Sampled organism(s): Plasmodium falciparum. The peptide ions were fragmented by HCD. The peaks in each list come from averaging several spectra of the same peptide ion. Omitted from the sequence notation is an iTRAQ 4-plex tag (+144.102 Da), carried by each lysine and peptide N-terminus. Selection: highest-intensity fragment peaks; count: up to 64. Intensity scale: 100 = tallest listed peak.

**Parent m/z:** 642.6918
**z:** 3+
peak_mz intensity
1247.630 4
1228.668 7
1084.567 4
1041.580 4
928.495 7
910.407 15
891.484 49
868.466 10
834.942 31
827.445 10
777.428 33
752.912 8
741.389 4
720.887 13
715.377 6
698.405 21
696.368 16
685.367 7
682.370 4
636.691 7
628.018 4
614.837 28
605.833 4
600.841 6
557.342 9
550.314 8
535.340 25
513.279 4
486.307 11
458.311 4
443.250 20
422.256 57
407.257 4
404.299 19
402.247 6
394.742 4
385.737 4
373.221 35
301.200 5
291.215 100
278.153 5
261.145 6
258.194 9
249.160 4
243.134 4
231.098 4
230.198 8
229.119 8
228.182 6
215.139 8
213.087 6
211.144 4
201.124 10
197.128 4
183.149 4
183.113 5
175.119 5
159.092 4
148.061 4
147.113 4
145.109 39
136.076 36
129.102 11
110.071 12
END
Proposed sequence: LDLAGRDLTEYLMK (99%)
Modified residues: only the fixed ones
Formula: C80[13C]6H144N20[15N]2O25S
Explained intensity: 74%
Cleavages seen: 12 of 13
From protein: Actin-1 (ACT1, Q8I4X0)
Residues the ladder does not order: G5-R6
Fragment matches:
- 291.215: y1
- 422.256: y2
- 145.109: whole tag
- 136.076: imm. Y
- 373.221: b2
- 777.428: y12(2+)
- 834.942: y13(2+)
- 614.837: b10(2+)
- 535.340: y3
- 698.405: y4
- 443.250: b7(2+)
- 696.368: b11(2+)
- 720.887: y11(2+)
- 486.307: b3
- 827.445: y5
- 868.466: b7-NH3
- 201.124: DL-CO internal
- 258.194: b1
- 557.342: b4
- 550.314: b9(2+)
- 229.119: DL internal
- 230.198: a1
- 752.912: b12(2+)
- 215.139: LT internal
- 685.367: y10(2+)
- 636.691: precursor-H2O(3+)
- 1228.668: b10
- 928.495: y6
- 213.087: TE-H2O internal
- 231.098: TE internal
- 1041.580: y7
- 605.833: b10-H2O(2+)
- 458.311: a3
- 385.737: b6(2+)
- 197.128: LT-H2O internal